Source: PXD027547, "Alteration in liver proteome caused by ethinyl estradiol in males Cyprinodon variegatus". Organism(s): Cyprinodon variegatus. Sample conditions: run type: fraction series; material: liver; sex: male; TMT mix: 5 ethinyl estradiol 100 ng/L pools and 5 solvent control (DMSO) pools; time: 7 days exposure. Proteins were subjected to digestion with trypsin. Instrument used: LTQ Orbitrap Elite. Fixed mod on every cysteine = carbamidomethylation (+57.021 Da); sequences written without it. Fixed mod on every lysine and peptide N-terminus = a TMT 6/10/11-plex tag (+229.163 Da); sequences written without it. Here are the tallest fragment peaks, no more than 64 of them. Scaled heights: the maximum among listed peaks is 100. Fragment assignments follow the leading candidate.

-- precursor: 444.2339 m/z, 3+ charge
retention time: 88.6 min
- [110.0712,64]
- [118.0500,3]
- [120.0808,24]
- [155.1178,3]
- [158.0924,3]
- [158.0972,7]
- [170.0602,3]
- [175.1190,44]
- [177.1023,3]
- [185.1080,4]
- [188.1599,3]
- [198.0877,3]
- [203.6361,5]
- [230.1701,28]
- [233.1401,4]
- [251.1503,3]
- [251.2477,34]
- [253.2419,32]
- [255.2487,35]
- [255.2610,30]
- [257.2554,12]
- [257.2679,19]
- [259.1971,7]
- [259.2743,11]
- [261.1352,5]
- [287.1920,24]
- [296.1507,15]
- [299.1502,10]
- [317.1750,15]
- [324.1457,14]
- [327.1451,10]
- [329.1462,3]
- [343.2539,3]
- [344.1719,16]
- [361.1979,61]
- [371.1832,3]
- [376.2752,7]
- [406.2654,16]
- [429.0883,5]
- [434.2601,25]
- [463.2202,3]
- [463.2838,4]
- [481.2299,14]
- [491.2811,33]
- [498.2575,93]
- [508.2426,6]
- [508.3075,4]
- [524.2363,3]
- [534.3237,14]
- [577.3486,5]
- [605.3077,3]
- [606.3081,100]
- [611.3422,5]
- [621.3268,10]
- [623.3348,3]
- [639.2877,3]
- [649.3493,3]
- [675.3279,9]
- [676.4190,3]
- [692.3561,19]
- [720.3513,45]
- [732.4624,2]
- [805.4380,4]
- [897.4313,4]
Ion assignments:
175.12: y1
361.20: y2
498.26: y3
611.34: y4
897.43: y7
287.19: b1
434.26: b2
491.28: b3
606.31: b4
720.35: b5
158.09: y1-NH3
344.17: y2-NH3
481.23: y3-NH3
259.20: a1
406.27: a2
463.28: a3
692.36: a5
251.15: int. IH
296.15: int. HW-CO
324.15: int. HW
110.07: H immonium
120.08: F immonium
230.17: tag ion
First choice: GFGDNIHWR
Probability: 0.99
Mods: only the fixed ones | Calculated mass: 1329.6781 Da | Intensity explained: 66% | Bond coverage: 8 of 8 | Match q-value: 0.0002 | Protein match: Thioredoxin domain-containing protein 12 (A0A3Q2D0S1) | Location: 34-42 | Protein's organism: Cyprinodon variegatus | Observed mass: 1329.680 Da | Order not fixed by the main ion series: none